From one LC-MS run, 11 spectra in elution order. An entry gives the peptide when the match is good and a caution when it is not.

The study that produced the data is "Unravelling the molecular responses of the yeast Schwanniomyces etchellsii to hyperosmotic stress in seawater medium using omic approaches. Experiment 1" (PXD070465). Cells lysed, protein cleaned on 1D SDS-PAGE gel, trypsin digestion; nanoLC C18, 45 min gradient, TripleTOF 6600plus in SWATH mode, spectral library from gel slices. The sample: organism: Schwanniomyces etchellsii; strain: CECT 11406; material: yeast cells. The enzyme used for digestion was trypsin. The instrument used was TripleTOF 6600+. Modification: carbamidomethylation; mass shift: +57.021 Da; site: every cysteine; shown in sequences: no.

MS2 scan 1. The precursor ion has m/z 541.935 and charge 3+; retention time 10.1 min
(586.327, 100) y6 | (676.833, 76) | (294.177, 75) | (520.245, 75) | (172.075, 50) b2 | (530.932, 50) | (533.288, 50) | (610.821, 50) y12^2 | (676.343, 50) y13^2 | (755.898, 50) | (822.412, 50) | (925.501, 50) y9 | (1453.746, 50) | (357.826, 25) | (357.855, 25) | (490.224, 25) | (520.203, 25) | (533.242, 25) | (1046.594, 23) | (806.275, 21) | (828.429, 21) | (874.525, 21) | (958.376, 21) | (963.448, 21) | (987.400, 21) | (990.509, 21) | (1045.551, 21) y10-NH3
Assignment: NGTMGTHPLEPAATAR
Assignment confidence: 0.90
Modified residues: none; Calculated monoisotopic mass: 1622.7835 Da; Residues whose order the peaks leave open: N1-G2, G5-H7, P8-E10, P11-R16

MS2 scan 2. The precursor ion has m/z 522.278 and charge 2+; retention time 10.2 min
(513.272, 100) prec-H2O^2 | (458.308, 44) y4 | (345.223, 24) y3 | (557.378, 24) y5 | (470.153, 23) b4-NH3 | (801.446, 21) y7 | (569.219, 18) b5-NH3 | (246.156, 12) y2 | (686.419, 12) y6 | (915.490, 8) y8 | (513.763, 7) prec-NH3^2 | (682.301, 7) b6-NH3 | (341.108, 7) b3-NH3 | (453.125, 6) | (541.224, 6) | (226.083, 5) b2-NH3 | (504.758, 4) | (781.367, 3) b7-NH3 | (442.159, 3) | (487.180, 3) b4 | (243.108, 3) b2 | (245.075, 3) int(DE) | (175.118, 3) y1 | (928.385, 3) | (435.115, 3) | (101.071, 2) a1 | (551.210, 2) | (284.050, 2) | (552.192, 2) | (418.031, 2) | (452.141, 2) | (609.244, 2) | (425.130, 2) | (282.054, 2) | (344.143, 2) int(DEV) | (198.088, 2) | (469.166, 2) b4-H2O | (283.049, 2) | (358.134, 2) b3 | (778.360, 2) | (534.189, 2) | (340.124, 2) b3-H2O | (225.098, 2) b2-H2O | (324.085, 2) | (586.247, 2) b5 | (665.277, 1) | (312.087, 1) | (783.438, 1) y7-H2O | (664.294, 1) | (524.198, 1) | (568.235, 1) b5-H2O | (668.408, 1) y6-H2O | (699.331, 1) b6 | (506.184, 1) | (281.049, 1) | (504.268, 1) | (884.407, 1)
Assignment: QNDEVIVAR
Assignment confidence: 0.99
Modified residues: none; Calculated monoisotopic mass: 1042.5407 Da; Residues whose order the peaks leave open: none

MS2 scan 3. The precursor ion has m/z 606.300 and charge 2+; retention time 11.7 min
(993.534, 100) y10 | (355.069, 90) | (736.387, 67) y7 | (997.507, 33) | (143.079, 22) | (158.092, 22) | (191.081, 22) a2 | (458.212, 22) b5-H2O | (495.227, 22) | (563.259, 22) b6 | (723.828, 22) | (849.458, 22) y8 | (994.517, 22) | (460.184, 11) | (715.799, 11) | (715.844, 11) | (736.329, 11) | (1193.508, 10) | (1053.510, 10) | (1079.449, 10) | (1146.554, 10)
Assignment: SMGSLSVTTNSK
Assignment confidence: 0.90
Modified residues: none; Calculated monoisotopic mass: 1210.5864 Da; Residues whose order the peaks leave open: S1-M2, G3-S4, V7-K12

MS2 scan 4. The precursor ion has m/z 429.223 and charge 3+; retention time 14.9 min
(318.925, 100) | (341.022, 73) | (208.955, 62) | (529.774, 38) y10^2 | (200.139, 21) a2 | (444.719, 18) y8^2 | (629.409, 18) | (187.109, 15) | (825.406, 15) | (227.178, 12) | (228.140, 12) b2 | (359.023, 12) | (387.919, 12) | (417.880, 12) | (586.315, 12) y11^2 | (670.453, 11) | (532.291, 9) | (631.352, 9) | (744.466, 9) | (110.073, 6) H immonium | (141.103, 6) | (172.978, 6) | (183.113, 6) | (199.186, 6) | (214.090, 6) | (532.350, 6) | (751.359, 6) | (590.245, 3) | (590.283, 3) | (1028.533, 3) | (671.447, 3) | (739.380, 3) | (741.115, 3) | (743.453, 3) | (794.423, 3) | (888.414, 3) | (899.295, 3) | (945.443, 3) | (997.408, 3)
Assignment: NIAVHMASLDSK
Assignment confidence: 0.90
Modified residues: none; Calculated monoisotopic mass: 1284.6496 Da; Residues whose order the peaks leave open: A3-V4, H5-K12

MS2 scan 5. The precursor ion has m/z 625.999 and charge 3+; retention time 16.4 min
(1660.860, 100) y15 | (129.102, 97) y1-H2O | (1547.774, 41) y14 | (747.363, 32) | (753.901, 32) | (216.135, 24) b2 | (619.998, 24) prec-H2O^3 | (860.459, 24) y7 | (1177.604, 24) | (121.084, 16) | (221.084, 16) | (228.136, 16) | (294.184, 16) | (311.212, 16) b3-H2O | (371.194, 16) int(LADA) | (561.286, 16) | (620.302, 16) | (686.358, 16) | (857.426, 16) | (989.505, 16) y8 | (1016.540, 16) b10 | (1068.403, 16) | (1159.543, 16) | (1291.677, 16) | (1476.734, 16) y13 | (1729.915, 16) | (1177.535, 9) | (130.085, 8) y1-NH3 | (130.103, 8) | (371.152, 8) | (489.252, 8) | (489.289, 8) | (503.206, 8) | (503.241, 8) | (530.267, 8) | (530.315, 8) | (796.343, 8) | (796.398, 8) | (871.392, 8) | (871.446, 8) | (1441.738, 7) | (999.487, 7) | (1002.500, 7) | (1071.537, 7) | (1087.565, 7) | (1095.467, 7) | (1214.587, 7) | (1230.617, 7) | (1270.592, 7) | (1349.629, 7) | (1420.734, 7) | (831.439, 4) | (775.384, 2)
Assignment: SKLADALSTEIYHKGDK
Assignment confidence: 0.90
Modified residues: none; Calculated monoisotopic mass: 1874.9738 Da; Residues whose order the peaks leave open: S1-K2, D5-T9, I11-K17

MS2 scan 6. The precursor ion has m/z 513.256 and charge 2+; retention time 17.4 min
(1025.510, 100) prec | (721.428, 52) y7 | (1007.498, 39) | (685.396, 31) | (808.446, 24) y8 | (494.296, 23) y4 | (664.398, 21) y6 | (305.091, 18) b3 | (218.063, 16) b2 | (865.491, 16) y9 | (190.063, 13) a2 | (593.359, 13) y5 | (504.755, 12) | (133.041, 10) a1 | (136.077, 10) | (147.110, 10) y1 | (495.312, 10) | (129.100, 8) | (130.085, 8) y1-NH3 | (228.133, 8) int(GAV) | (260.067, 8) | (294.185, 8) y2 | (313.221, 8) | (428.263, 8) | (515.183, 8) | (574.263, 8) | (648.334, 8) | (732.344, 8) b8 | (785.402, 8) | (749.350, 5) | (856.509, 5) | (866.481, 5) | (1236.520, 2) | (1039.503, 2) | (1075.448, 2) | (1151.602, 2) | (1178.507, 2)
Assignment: CGSGAVSLFK
Assignment confidence: 0.99
Modified residues: only the fixed ones; Calculated monoisotopic mass: 1024.5012 Da; Residues whose order the peaks leave open: S7-L8

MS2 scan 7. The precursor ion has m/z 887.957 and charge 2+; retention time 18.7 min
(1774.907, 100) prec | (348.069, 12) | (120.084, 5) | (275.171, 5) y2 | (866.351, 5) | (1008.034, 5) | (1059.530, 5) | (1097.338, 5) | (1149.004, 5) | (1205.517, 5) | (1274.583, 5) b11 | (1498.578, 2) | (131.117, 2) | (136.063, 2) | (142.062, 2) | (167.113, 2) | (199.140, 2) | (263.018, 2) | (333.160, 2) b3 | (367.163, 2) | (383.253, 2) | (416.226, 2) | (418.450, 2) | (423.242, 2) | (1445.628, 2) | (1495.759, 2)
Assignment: FANDLENRGEQLIQK
Assignment confidence: 0.60

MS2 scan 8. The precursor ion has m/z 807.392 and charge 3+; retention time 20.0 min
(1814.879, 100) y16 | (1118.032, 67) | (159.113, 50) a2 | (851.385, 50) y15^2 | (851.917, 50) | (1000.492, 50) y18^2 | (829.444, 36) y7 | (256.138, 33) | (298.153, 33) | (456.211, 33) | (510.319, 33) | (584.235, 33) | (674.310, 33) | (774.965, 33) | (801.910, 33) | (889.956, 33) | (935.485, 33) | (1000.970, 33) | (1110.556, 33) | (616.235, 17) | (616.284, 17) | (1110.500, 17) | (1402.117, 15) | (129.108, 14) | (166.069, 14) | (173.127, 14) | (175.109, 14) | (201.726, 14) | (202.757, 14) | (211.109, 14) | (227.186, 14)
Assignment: SVSFNALDDDSNPKTPPPYVEK
Assignment confidence: 0.60

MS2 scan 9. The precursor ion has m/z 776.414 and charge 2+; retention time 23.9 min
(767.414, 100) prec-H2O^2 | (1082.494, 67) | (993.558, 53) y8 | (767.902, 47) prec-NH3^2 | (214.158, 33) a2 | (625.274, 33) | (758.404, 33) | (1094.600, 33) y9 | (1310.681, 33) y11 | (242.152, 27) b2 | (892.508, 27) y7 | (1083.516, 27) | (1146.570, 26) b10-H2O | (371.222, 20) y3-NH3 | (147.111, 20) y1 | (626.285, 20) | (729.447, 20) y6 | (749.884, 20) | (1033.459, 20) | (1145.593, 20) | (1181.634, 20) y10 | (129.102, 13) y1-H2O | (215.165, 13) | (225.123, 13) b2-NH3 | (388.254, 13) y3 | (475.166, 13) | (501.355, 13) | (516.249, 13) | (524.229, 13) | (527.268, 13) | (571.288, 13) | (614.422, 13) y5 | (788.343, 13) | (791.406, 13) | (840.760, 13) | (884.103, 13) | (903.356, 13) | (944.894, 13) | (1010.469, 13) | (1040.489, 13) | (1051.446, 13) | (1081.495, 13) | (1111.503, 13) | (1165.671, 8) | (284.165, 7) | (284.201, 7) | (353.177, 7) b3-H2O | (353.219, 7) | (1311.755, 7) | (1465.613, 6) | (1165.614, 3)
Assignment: QLESTTYDIILQK
Assignment confidence: 0.99
Modified residues: none; Calculated monoisotopic mass: 1550.8192 Da; Residues whose order the peaks leave open: Q1-L2, L11-Q12

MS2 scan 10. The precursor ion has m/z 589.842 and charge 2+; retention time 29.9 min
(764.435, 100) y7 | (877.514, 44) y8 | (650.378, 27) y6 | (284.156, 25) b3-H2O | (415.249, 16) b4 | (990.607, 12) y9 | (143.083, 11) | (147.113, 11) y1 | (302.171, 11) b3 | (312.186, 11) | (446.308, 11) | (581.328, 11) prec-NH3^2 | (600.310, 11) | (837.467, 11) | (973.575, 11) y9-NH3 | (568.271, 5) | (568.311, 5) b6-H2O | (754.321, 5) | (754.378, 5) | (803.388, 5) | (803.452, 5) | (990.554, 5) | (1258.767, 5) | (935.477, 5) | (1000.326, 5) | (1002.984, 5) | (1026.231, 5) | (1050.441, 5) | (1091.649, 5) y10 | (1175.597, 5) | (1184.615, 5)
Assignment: STLLNGFLSVK
Assignment confidence: 0.99
Modified residues: none; Calculated monoisotopic mass: 1177.6707 Da; Residues whose order the peaks leave open: G6-V10

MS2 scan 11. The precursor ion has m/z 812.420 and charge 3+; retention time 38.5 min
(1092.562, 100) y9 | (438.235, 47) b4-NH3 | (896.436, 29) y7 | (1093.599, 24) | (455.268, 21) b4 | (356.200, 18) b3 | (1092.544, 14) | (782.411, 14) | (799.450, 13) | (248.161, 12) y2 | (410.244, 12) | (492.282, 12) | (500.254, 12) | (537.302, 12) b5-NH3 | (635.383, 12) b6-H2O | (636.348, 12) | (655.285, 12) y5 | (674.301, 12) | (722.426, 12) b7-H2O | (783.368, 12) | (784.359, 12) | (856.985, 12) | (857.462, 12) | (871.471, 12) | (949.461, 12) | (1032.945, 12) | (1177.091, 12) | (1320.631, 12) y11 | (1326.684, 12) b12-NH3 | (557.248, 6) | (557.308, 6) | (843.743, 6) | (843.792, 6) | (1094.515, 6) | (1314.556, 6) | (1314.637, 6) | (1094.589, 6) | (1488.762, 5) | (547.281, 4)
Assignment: QLNVVVSFVENNPVIQEYDTK
Assignment confidence: 0.90
Modified residues: none; Calculated monoisotopic mass: 2434.2380 Da; Residues whose order the peaks leave open: Q1-N3, V5-E10, P13-V14, I15-Q16, E17-D19, T20-K21